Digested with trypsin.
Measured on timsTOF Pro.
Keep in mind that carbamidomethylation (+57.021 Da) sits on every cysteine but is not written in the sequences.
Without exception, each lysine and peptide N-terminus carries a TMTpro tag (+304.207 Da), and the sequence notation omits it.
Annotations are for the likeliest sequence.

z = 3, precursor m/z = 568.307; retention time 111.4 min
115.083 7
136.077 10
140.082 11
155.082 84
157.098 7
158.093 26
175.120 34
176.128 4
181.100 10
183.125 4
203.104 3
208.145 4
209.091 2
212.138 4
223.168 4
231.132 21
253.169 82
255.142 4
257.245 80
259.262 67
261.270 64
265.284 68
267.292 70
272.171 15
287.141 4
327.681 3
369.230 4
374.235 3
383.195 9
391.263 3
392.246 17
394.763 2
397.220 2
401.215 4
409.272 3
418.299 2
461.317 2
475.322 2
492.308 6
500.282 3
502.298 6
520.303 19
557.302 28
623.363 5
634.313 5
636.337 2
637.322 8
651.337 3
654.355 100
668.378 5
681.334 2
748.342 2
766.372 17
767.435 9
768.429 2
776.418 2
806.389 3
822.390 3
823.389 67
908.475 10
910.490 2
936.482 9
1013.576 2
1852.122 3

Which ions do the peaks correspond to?
| m/z | ion |
|---|---|
| 158.093 | y1-17 |
| 175.120 | y1 |
| 255.142 | y2-17 |
| 272.171 | y2 |
| 327.681 | y6^2 |
| 392.246 | b1 |
| 401.215 | y3 |
| 492.308 | a2 |
| 500.282 | y4 |
| 502.298 | b2-18 |
| 520.303 | b2 |
| 557.302 | y5 |
| 634.313 | b3-17 |
| 636.337 | y6-18 |
| 637.322 | y6-17 |
| 651.337 | b3 |
| 654.355 | y6 |
| 766.372 | b4 |
| 767.435 | y7 |
| 823.389 | b5 |
| 908.475 | a6 |
| 936.482 | b6 |

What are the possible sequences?
  SQMDGLIPGVEPR 99%